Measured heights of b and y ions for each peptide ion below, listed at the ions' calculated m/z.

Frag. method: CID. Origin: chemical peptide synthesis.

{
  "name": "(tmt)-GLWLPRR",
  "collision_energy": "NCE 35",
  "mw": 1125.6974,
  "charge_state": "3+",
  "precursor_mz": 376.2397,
  "mass_to_charge": [175.119, 214.640, 271.182, 287.192, 331.220, 364.222, 400.276, 420.764, 428.273, 476.800, 541.357, 586.355, 699.439],
  "int": [400, 330, 100, 70, 40, 40, 470, 30, 929, 320, 50, 999, 180],
  "label": ["y1", "y3 2+", "y4 2+", "b1", "y2", "y5 2+", "b2", "y6 2+", "y3", "b6 2+", "y4", "b3", "b4"]
}

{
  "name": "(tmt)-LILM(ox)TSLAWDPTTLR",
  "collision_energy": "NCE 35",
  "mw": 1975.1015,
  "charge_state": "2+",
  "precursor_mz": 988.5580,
  "mass_to_charge": [343.254, 456.338, 569.422, 587.351, 702.378, 716.458, 817.505, 888.457, 904.538, 959.495, 1017.622, 1072.579, 1088.659, 1159.611, 1260.658, 1274.738, 1389.765, 1407.694, 1520.778, 1633.862, 1801.997],
  "int": [42, 62, 104, 999, 62, 21, 21, 62, 21, 62, 42, 21, 83, 42, 62, 42, 562, 21, 42, 42, 21],
  "label": ["b1", "b2", "b3", "y5", "y6", "b4", "b5", "y7", "b6", "y8", "b7", "y9", "b8", "y10", "y11", "b9", "b10", "y12", "y13", "y14", "b14"]
}

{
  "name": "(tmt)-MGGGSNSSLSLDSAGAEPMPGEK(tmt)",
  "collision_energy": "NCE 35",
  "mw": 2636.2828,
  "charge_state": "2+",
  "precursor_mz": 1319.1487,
  "mass_to_charge": [376.276, 418.232, 505.318, 532.275, 562.340, 619.307, 659.393, 733.350, 790.433, 820.382, 887.486, 907.414, 909.461, 1016.528, 1020.498, 1087.566, 1107.530, 1144.587, 1215.624, 1220.614, 1302.656, 1335.641, 1417.683, 1422.673, 1493.710, 1530.767, 1550.732, 1617.799, 1621.769, 1730.883, 1750.812, 1817.915, 1847.864, 1904.947, 1978.905],
  "int": [40, 20, 20, 20, 30, 20, 829, 80, 60, 90, 999, 120, 10, 130, 170, 60, 140, 220, 90, 100, 410, 649, 100, 100, 130, 60, 90, 130, 160, 10, 529, 30, 40, 10, 220],
  "label": ["y1", "b2", "y2", "b4", "y3", "b5", "y4", "b6", "y5", "b7", "y6", "b8", "y16 2+", "y7", "b9", "y8", "b10", "y9", "y10", "b11", "y11", "b12", "y12", "b13", "b14", "y13", "b15", "y14", "b16", "y15", "b17", "y16", "b18", "y17", "b19"]
}

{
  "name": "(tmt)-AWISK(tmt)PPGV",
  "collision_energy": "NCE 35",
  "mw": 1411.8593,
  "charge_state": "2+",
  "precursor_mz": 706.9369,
  "mass_to_charge": [272.160, 301.207, 369.213, 487.287, 522.834, 556.837, 571.360, 600.371, 619.887, 648.397, 687.403, 726.471, 813.503, 926.587, 1044.661, 1112.667, 1238.766],
  "int": [120, 210, 619, 370, 999, 90, 190, 310, 80, 490, 150, 120, 380, 260, 609, 270, 10],
  "label": ["y3", "b1", "y4", "b2", "b5 2+", "y8 2+", "b6 2+", "b3", "b7 2+", "b8 2+", "b4", "y5", "y6", "y7", "b5", "y8", "b7"]
}

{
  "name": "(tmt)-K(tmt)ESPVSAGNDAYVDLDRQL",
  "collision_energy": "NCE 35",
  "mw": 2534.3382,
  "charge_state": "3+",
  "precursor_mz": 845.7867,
  "mass_to_charge": [358.739, 402.255, 416.262, 450.781, 500.316, 531.289, 543.832, 579.350, 587.428, 604.301, 607.861, 644.373, 661.323, 664.882, 689.833, 716.471, 722.396, 725.352, 757.914, 759.400, 768.868, 803.503, 818.402, 858.468, 888.980, 900.555, 910.445, 946.494, 999.624, 1003.036, 1021.531, 1060.549, 1086.656, 1092.568, 1138.600, 1157.693, 1202.629, 1207.595, 1214.714, 1321.638, 1378.660, 1449.697, 1536.729, 1819.882],
  "int": [60, 50, 110, 20, 160, 50, 190, 130, 50, 10, 130, 320, 10, 120, 10, 90, 999, 20, 410, 420, 50, 80, 40, 160, 150, 10, 20, 460, 90, 50, 190, 200, 30, 280, 40, 30, 20, 70, 20, 40, 80, 40, 80, 10],
  "label": ["b2 2+", "b3 2+", "y3", "b4 2+", "b5 2+", "y4", "b6 2+", "b7 2+", "b1", "y10 2+", "b8 2+", "y5", "y11 2+", "b9 2+", "y12 2+", "b2", "b10 2+", "y13 2+", "b11 2+", "y6", "y14 2+", "b3", "y15 2+", "y7", "b13 2+", "b4", "y17 2+", "b14 2+", "b5", "b15 2+", "y8", "b16 2+", "b6", "y9", "b17 2+", "b7", "b18 2+", "y10", "b8", "y11", "y12", "y13", "y14", "y17"]
}

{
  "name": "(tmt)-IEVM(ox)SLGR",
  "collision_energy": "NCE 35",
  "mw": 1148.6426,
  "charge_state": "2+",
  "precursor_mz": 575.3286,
  "mass_to_charge": [175.119, 216.632, 232.140, 343.254, 345.224, 404.205, 432.257, 472.297, 579.292, 678.360, 718.401, 805.433, 807.403, 918.517, 975.538],
  "int": [100, 20, 40, 410, 90, 60, 150, 999, 20, 430, 210, 220, 460, 270, 250],
  "label": ["y1", "y4 2+", "y2", "b1", "y3", "y7 2+", "y4", "b2", "y5", "y6", "b4", "b5", "y7", "b6", "b7"]
}

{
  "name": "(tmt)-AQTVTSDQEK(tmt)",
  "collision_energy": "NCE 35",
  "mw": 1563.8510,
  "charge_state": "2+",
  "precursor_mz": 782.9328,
  "mass_to_charge": [301.207, 376.276, 418.222, 429.266, 505.318, 530.314, 568.803, 629.382, 632.833, 633.377, 730.430, 748.404, 817.462, 835.436, 932.489, 936.484, 1035.552, 1060.547, 1136.600, 1189.590, 1264.658],
  "int": [84, 229, 999, 120, 48, 193, 24, 217, 60, 541, 229, 132, 72, 144, 578, 325, 132, 36, 120, 132, 48],
  "label": ["b1", "y1", "y5 2+", "b2", "y2", "b3", "y8 2+", "b4", "y9 2+", "y3", "b5", "y4", "b6", "y5", "b7", "y6", "y7", "b8", "y8", "b9", "y9"]
}

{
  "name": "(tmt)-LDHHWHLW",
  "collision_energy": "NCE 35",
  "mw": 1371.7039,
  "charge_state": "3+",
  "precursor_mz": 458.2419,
  "mass_to_charge": [205.097, 298.174, 318.181, 343.254, 366.703, 389.693, 515.736, 528.272, 584.814, 595.340, 641.319, 732.399, 778.378, 918.478],
  "int": [250, 30, 230, 300, 80, 370, 60, 999, 879, 320, 130, 40, 60, 40],
  "label": ["y1", "b3 2+", "y2", "b1", "b4 2+", "y5 2+", "y7 2+", "b6 2+", "b7 2+", "b3", "y4", "b4", "y5", "b5"]
}

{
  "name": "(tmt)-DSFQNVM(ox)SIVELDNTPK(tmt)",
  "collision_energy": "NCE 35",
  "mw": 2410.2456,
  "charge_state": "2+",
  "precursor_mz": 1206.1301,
  "mass_to_charge": [345.197, 376.276, 432.229, 473.328, 572.824, 574.376, 579.298, 629.366, 688.419, 707.356, 803.446, 821.399, 916.530, 920.468, 1045.573, 1067.503, 1144.641, 1154.535, 1257.725, 1267.619, 1344.757, 1366.687, 1491.793, 1495.730, 1590.861, 1608.814, 1704.904, 1723.841, 1832.963, 1837.884, 1938.932],
  "int": [91, 121, 61, 939, 30, 151, 121, 30, 999, 242, 333, 424, 424, 484, 454, 242, 636, 91, 121, 272, 242, 333, 182, 333, 61, 182, 91, 636, 61, 61, 242],
  "label": ["b1", "y1", "b2", "y2", "y8 2+", "y3", "b3", "y9 2+", "y4", "b4", "y5", "b5", "y6", "b6", "y7", "b7", "y8", "b8", "y9", "b9", "y10", "b10", "y11", "b11", "y12", "b12", "y13", "b13", "y14", "b14", "b15"]
}

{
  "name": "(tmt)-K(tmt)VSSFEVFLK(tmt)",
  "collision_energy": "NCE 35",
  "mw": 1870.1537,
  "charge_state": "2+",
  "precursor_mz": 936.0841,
  "mass_to_charge": [376.276, 489.360, 504.318, 568.839, 587.428, 618.374, 636.428, 642.874, 686.497, 691.908, 735.497, 748.450, 773.529, 860.561, 864.539, 1007.629, 1011.608, 1098.640, 1136.672, 1185.672, 1235.740, 1284.740, 1382.808, 1495.892],
  "int": [669, 470, 40, 450, 999, 609, 759, 20, 410, 270, 609, 120, 180, 200, 220, 210, 200, 270, 889, 689, 709, 709, 689, 519],
  "label": ["y1", "y2", "b5 2+", "b6 2+", "b1", "b7 2+", "y3", "y9 2+", "b2", "b8 2+", "y4", "b9 2+", "b3", "b4", "y5", "b5", "y6", "y7", "b6", "y8", "b7", "y9", "b8", "b9"]
}

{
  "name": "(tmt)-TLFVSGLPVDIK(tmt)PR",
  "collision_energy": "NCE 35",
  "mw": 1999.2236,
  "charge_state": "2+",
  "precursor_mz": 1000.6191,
  "mass_to_charge": [331.218, 444.302, 527.335, 583.877, 591.370, 612.387, 629.430, 655.903, 690.439, 705.438, 742.514, 777.471, 778.972, 834.492, 835.514, 857.541, 865.037, 913.563, 947.576, 956.609, 1044.629, 1053.662, 1143.698, 1166.746, 1223.767, 1258.724, 1310.799, 1371.808, 1409.868, 1556.936, 1670.020, 1729.066, 1826.119],
  "int": [90, 150, 40, 20, 340, 20, 90, 30, 310, 20, 999, 140, 20, 230, 120, 90, 60, 60, 669, 230, 30, 679, 50, 70, 180, 709, 430, 70, 210, 100, 80, 50, 30],
  "label": ["b1", "b2", "y7 2+", "y8 2+", "b3", "y9 2+", "y3", "y10 2+", "b4", "y11 2+", "y4", "b5", "y12 2+", "b6", "y13 2+", "y5", "b12 2+", "b13 2+", "b7", "y6", "b8", "y7", "b9", "y8", "y9", "b10", "y10", "b11", "y11", "y12", "y13", "b12", "b13"]
}

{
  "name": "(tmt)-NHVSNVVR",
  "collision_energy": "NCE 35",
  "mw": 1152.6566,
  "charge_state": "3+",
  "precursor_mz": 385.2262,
  "mass_to_charge": [175.119, 187.132, 241.140, 274.187, 290.674, 334.190, 337.203, 344.213, 373.256, 391.211, 405.733, 440.746, 481.272, 487.299, 490.280, 574.331, 580.340, 673.399],
  "int": [80, 20, 250, 50, 460, 180, 340, 50, 140, 20, 10, 60, 949, 220, 30, 999, 20, 100],
  "label": ["y1", "y3 2+", "b2 2+", "y2", "b3 2+", "b4 2+", "y6 2+", "b1", "y3", "b5 2+", "y7 2+", "b6 2+", "b2", "y4", "b7 2+", "y5", "b3", "y6"]
}

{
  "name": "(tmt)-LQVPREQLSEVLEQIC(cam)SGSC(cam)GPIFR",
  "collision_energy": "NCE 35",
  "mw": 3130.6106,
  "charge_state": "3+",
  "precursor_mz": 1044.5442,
  "mass_to_charge": [322.187, 343.254, 412.271, 471.313, 476.793, 532.324, 540.822, 570.381, 589.346, 597.364, 627.292, 640.880, 691.321, 705.401, 749.376, 754.935, 755.842, 811.477, 812.385, 823.535, 836.408, 861.919, 875.999, 893.430, 926.440, 940.028, 952.578, 969.956, 980.462, 996.570, 1026.498, 1076.585, 1080.636, 1090.527, 1120.101, 1140.492, 1148.612, 1155.049, 1192.128, 1193.720, 1233.099, 1253.577, 1272.143, 1280.752, 1281.626, 1331.160, 1349.181, 1381.635, 1395.189, 1405.723, 1409.795, 1479.257, 1508.863, 1510.678, 1621.948, 1623.762, 1722.830, 1750.990, 1851.873, 1879.049, 1992.133],
  "int": [20, 60, 20, 90, 30, 50, 20, 110, 100, 40, 80, 80, 70, 440, 80, 210, 210, 350, 80, 20, 90, 50, 739, 190, 130, 999, 20, 70, 270, 529, 260, 170, 20, 30, 130, 539, 120, 20, 40, 30, 20, 250, 120, 30, 230, 70, 20, 220, 170, 140, 60, 140, 70, 150, 70, 80, 50, 40, 10, 20, 20],
  "label": ["y2", "b1", "b5 2+", "b2", "b6 2+", "y4", "b7 2+", "b3", "y5", "b8 2+", "y11 2+", "b9 2+", "y12 2+", "b10 2+", "y6", "b11 2+", "y13 2+", "b12 2+", "y14 2+", "b5", "y7", "y15 2+", "b13 2+", "y8", "y16 2+", "b14 2+", "b6", "y17 2+", "y9", "b15 2+", "y18 2+", "b16 2+", "b7", "y19 2+", "b17 2+", "y10", "b18 2+", "y20 2+", "b19 2+", "b8", "y21 2+", "y11", "b20 2+", "b9", "y22 2+", "y23 2+", "b22 2+", "y12", "y24 2+", "b23 2+", "b10", "b24 2+", "b11", "y13", "b12", "y14", "y15", "b13", "y16", "b14", "b15"]
}